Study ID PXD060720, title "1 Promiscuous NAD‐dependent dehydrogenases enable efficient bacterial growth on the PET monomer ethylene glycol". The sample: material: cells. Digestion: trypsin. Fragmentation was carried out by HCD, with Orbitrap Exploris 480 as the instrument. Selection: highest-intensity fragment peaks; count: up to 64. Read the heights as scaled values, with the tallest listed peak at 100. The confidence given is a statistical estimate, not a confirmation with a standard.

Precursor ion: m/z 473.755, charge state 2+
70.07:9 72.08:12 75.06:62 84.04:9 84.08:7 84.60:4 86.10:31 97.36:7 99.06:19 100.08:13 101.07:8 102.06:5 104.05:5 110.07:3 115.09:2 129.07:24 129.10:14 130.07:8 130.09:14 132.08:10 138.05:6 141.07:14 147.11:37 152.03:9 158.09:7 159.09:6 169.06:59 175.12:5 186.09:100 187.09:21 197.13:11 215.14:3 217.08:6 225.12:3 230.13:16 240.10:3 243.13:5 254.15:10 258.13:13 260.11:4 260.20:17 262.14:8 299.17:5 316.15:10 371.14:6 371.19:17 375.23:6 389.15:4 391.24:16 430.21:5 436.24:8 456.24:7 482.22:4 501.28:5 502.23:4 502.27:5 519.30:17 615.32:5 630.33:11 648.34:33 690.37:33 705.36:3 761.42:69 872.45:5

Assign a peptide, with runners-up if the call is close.
GQLEQMLK (prob. 0.99)

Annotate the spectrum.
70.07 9 ?
72.08 12 ?
75.06 62 ?
84.04 9 imm(E-H2O)
84.08 7 imm(K-NH3)
84.60 4 ?
86.10 31 imm(L/I)
97.36 7 ?
99.06 19 ?
100.08 13 ?
101.07 8 imm(Q)
102.06 5 imm(E)
104.05 5 imm(M)
110.07 3 ?
115.09 2 ?
129.07 24 ?
129.10 14 y1-H2O+
130.07 8 ?
130.09 14 y1-NH3+
132.08 10 ?
138.05 6 ?
141.07 14 ?
147.11 37 y1+
152.03 9 ?
158.09 7 a2+
159.09 6 ?
169.06 59 b2-NH3+
175.12 5 ?
186.09 100 b2+
187.09 21 ?
197.13 11 ?
215.14 3 int(LE-CO)
217.08 6 ?
225.12 3 int(LE-H2O)
230.13 16 ?
240.10 3 ?
243.13 5 int(LE)
254.15 10 ?
258.13 13 ?
260.11 4 int(QM)
260.20 17 y2+
262.14 8 ?
299.17 5 b3+
316.15 10 ?
371.14 6 int(EQM-H2O)
371.19 17 int(QLE)
375.23 6 ?
389.15 4 int(EQM)
391.24 16 y3+
430.21 5 ?
436.24 8 y7-H2O++
456.24 7 ?
482.22 4 ?
501.28 5 y4-H2O+
502.23 4 ?
502.27 5 y4-NH3+
519.30 17 y4+
615.32 5 ?
630.33 11 y5-H2O+
648.34 33 y5+
690.37 33 ?
705.36 3 ?
761.42 69 y6+
872.45 5 y7-NH3+